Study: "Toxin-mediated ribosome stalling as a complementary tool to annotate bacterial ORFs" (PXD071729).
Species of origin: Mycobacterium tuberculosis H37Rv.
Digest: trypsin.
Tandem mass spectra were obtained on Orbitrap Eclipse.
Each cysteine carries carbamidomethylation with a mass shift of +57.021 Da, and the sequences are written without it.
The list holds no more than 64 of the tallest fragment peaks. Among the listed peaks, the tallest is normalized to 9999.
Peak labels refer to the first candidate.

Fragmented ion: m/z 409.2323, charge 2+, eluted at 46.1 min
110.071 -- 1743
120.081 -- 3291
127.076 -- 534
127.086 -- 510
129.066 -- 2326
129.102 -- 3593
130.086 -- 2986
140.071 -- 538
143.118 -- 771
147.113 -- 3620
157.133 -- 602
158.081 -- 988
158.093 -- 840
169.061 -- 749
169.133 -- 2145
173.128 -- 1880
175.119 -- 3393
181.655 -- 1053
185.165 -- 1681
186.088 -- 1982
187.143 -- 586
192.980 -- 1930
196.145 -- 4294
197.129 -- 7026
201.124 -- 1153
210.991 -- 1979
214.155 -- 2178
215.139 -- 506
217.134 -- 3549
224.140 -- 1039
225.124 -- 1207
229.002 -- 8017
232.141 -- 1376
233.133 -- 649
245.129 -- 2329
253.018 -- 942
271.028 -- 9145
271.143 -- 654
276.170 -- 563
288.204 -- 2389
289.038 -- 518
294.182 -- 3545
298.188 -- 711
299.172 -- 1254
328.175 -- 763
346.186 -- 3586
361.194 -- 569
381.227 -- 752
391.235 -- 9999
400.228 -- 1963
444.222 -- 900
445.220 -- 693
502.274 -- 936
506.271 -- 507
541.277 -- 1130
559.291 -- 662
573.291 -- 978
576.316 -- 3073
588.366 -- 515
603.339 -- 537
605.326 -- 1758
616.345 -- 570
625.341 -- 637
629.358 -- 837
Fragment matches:
391.24 y3
147.11 y1
129.10 y1-H2O
294.18 y2
120.08 imm F
576.32 y5
130.09 y1-NH3
214.16 a2
400.23 prec-H2O 2+
299.17 b3
225.12 b2-NH3
224.14 b2-H2O
559.29 y5-NH3
276.17 y2-H2O
506.27 b5-H2O
Shortlist:
* QIGQPFK: 99%
Monoisotopic mass: 816.4494 Da | Precursor error: +0.8 ppm | Intensity explained: 32% | Source protein: Rhamnosyl O-methyltransferase (Rv2959c, P9WIM5) | Species: Mycobacterium tuberculosis | Measured neutral mass: 816.450 Da